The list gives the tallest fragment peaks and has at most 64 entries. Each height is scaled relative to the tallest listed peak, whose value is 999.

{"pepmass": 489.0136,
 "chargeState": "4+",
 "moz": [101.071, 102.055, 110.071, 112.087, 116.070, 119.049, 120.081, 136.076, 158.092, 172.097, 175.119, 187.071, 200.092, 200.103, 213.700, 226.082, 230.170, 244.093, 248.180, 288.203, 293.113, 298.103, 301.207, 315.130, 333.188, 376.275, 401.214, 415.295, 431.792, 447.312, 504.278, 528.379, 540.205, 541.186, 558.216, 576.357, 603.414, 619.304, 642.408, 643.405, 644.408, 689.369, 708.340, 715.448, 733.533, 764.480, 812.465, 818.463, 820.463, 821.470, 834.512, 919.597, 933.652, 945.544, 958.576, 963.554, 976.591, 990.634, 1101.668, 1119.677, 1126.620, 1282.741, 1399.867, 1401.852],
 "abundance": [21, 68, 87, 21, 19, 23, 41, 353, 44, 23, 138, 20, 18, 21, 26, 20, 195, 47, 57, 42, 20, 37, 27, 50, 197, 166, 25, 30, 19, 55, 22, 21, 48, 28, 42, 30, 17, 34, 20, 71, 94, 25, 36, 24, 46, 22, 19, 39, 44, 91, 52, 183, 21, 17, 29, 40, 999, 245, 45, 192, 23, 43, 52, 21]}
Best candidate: QDAQDLYEAGEK[+229.1629]K[+229.1629]
Est. probability: 99%
Calculated mass: 1952.0257 Da
Error: -0.2 ppm
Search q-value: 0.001
Protein match: Annexin A4 (ANXA4, P09525)
Order not fixed by the main ion series: Q1-D2, Q4-D5
Peak assignments: 376.275 y1, 733.533 y2, 431.792 y3²⁺, 919.597 y4, 990.634 y5, 1119.677 y6, 1282.741 y7, 244.093 b2, 315.130 b3, 558.216 b5, 1101.668 y6-H2O, 226.082 b2-H2O, 298.103 b3-NH3, 540.205 b5-H2O, 541.186 b5-NH3, 101.071 a1, 102.055 imm(E), 136.076 imm(Y), 230.170 tag ion

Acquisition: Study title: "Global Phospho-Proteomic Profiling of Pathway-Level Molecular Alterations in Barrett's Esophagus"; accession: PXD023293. The sample was obtained from Homo sapiens. Experimental condition: material: esophageal biopsy; multiplexed: Barrett's esophagus, paired adjacent normal and non-Barrett's control biopsies. The digestion used trypsin. MS instrument: Q Exactive HF-X. Fragment peaks have been charge-reduced to 1+ wherever their charge could be determined.